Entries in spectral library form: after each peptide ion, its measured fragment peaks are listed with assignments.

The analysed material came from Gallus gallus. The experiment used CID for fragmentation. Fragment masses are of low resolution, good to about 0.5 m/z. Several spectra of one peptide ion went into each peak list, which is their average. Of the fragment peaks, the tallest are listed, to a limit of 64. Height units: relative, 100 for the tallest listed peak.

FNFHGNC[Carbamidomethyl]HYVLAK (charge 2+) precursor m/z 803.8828
m/z: 1460.6 Int.: 6 = b12
m/z: 1390.6 Int.: 10 = b11 M+1
m/z: 1389.5 Int.: 17 = b11
m/z: 1278.5 Int.: 5
m/z: 1277.5 Int.: 16 = b10 M+1
m/z: 1276.4 Int.: 30 = b10
m/z: 1199.6 Int.: 8 = y10 M+1
m/z: 1198.5 Int.: 16 = y10
m/z: 1178.4 Int.: 7 = b9 M+1
m/z: 1177.4 Int.: 13 = b9
m/z: 1063.5 Int.: 7
m/z: 1062.4 Int.: 26 = y9 M+1
m/z: 1061.4 Int.: 57 = y9
m/z: 1015.4 Int.: 5 = b8 M+1
m/z: 1014.4 Int.: 10 = b8
m/z: 1004.5 Int.: 10 = y8
m/z: 986.4 Int.: 6
m/z: 890.5 Int.: 6 = y7
m/z: 795.9 Int.: 7
m/z: 795.2 Int.: 25
m/z: 788.0 Int.: 7
m/z: 787.0 Int.: 23
m/z: 786.3 Int.: 41
m/z: 778.1 Int.: 5
m/z: 777.7 Int.: 5
m/z: 758.4 Int.: 5
m/z: 749.6 Int.: 7
m/z: 740.0 Int.: 13
m/z: 736.5 Int.: 5
m/z: 735.9 Int.: 13
m/z: 731.5 Int.: 45
m/z: 730.8 Int.: 100 = y12++ or b12++
m/z: 723.0 Int.: 10
m/z: 722.1 Int.: 20
m/z: 717.2 Int.: 13 = b6
m/z: 713.3 Int.: 5 = y6-NH3
m/z: 696.4 Int.: 10
m/z: 695.6 Int.: 65 = b11++
m/z: 687.6 Int.: 5
m/z: 686.7 Int.: 11
m/z: 681.5 Int.: 11
m/z: 674.5 Int.: 9
m/z: 673.5 Int.: 41 = y11++
m/z: 657.3 Int.: 6
m/z: 656.1 Int.: 14
m/z: 639.9 Int.: 12
m/z: 639.0 Int.: 45 = b10++
m/z: 630.3 Int.: 6
m/z: 625.1 Int.: 11
m/z: 621.9 Int.: 5
m/z: 603.3 Int.: 5 = b5
m/z: 601.0 Int.: 12
m/z: 600.1 Int.: 47 = y10++
m/z: 593.4 Int.: 7 = y5
m/z: 591.4 Int.: 5
m/z: 590.6 Int.: 5
m/z: 589.5 Int.: 18
m/z: 575.5 Int.: 5
m/z: 547.3 Int.: 4 = b4 M+1
m/z: 546.3 Int.: 11 = b4
m/z: 518.3 Int.: 8 = a4
m/z: 501.3 Int.: 5
m/z: 430.4 Int.: 7
m/z: 331.2 Int.: 9 = y3
Confidence in the match: confident, 99%